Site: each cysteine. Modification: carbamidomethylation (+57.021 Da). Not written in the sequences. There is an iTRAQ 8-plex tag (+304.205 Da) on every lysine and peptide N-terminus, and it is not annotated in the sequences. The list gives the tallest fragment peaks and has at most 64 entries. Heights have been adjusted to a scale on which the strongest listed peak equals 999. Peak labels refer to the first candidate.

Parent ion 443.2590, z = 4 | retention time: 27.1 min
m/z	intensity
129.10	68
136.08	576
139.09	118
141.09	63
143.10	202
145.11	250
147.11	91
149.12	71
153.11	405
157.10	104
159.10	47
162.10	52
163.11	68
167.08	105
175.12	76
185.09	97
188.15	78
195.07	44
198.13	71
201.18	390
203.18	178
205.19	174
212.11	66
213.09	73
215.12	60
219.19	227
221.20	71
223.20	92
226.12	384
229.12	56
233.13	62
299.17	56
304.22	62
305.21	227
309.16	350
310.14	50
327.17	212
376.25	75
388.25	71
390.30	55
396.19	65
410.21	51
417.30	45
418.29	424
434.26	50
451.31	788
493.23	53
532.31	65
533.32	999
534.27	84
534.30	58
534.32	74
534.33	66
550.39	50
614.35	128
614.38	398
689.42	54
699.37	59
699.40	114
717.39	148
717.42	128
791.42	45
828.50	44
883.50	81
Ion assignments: y1 +K = 451.31; y2 +Y = 614.38; y4 +TI = 828.50; b1 +L = 418.29; b2 +D = 533.32; b4 +PS = 717.42; b4-18 = 699.40; a1 = 390.30; imm Y = 136.08; tag ion = 305.21
Potential peptides:
#1 LDPSPQTIYK 99%
PTMs: only the fixed ones | Molecular formula: C67[13C]14H132N18[15N]2O23 | Calculated mass: 1769.0185 Da | Precursor mass error: -6.5 ppm | Bonds covered: 6 of 9 | Source protein: Eukaryotic translation initiation factor 4 gamma 2 (EIF4G2, A0ABI7YNH9) | Organism: Felis catus | Order not shown by the fragments: P3-S4, P5-Q6, T7-I8

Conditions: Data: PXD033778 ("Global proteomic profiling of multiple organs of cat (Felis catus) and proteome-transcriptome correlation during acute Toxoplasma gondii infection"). The sample is from Felis catus. Recorded for this sample: time: 7 days post-infection. Cleaved with trypsin. Spectrometer: TripleTOF 5600.